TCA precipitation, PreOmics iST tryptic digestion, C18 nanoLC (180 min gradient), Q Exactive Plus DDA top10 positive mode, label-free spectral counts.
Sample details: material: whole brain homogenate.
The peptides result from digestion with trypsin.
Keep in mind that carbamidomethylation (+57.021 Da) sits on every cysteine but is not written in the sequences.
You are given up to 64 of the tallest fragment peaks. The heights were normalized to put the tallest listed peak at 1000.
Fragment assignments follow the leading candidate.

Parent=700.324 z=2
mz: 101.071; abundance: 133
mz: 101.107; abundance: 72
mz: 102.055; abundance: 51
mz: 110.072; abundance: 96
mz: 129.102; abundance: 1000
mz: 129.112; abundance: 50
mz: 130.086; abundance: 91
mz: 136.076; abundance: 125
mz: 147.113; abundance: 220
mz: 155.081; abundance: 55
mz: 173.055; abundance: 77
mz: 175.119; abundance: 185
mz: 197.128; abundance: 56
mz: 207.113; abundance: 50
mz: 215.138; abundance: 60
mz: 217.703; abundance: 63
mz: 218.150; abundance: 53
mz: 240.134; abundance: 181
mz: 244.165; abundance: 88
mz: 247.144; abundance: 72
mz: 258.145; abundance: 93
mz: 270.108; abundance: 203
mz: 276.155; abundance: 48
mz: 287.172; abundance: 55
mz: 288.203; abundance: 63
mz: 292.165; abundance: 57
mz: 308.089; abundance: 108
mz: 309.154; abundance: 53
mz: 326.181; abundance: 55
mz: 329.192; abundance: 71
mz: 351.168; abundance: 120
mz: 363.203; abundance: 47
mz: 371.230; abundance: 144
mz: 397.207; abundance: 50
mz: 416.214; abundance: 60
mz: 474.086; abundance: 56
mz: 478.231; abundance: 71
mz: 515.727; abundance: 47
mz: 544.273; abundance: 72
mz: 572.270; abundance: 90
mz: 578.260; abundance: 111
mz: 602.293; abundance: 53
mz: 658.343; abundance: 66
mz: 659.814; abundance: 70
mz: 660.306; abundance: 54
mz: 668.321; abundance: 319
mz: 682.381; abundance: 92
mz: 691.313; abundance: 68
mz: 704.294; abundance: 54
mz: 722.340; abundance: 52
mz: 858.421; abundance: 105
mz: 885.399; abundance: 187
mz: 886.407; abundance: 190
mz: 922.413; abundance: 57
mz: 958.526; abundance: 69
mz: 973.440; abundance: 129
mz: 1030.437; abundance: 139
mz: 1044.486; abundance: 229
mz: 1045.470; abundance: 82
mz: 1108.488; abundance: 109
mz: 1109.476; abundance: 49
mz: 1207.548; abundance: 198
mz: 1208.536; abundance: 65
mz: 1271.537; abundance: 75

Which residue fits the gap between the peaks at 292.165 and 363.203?
The two peaks differ by 71.038; this matches alanine (A), residue mass 71.037.

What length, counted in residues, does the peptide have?
Residues: 12.

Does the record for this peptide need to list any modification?
Yes. To report: oxidation on M11.

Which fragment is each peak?
a1 = 101.107, imm. E = 102.055, y1-H2O = 129.102, y1-NH3 = 130.086, imm. Y = 136.076, y1 = 147.113, y3-CH4SO = 287.172, b2 = 292.165, y3 = 351.168, b3 = 363.203, y4-CH4SO = 416.214, b4 = 478.231, y6-CH4SO = 658.343, b6-H2O = 660.306, parent-CH4SO²⁺ = 668.321, parent-H2O²⁺ = 691.313, y6 = 722.340, y8-CH4SO = 858.421, y8 = 922.413, y9-CH4SO = 973.440, y10-CH4SO = 1044.486, y10 = 1108.488, y11-CH4SO = 1207.548, y11 = 1271.537

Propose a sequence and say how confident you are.
KYADAELEEGM(+15.99)K
Match confidence: 0.99